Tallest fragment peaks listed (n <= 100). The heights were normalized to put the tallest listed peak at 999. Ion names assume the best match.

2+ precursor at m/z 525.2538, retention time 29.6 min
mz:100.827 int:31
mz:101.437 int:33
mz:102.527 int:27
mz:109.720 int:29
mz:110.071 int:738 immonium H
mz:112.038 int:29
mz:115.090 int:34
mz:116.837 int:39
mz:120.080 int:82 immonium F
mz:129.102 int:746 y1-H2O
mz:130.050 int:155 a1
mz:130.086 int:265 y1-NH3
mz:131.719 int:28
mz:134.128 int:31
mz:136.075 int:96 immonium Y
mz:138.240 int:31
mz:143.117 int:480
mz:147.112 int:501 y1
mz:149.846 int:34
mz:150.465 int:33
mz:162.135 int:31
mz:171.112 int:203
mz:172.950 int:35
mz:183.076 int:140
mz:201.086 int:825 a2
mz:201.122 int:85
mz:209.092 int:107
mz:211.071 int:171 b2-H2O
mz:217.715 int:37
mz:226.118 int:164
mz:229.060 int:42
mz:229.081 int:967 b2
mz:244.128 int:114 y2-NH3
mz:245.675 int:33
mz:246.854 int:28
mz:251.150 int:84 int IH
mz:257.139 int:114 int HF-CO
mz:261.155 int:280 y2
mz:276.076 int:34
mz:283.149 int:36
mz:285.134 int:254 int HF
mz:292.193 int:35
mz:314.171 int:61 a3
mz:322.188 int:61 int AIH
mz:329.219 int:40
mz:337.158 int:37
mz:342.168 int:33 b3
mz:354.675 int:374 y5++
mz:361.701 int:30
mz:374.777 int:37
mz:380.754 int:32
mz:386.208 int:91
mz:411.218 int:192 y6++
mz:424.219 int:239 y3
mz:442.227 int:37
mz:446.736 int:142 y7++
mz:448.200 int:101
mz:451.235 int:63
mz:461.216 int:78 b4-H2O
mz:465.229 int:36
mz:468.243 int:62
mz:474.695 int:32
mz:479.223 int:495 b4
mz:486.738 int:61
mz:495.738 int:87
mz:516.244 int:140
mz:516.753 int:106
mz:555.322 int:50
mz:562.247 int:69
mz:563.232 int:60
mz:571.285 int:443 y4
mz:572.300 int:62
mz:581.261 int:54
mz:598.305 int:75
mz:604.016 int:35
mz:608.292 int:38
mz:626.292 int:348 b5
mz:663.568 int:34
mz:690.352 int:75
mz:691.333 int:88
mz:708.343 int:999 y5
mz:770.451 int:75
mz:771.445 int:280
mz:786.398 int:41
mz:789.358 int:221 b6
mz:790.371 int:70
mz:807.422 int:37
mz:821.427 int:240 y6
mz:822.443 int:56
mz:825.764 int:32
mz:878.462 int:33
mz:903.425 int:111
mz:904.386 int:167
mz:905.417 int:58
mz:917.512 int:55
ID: [+42.0106]-DAIHFYNK [0.99]
Formula: C49H68N12O14
Calculated monoisotopic mass: 1048.4978 Da
Mass error: -4.5 ppm
Intensity explained: 67%
From protein: Stress-induced-phosphoprotein 1 (STIP1, P31948)
Species: Homo sapiens
Stretches of unproven order: none

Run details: Sample origin: Homo sapiens. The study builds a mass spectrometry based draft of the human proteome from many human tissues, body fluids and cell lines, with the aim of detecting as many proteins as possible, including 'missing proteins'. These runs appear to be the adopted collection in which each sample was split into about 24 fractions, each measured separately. Protease: trypsin. Precursors were fragmented using HCD.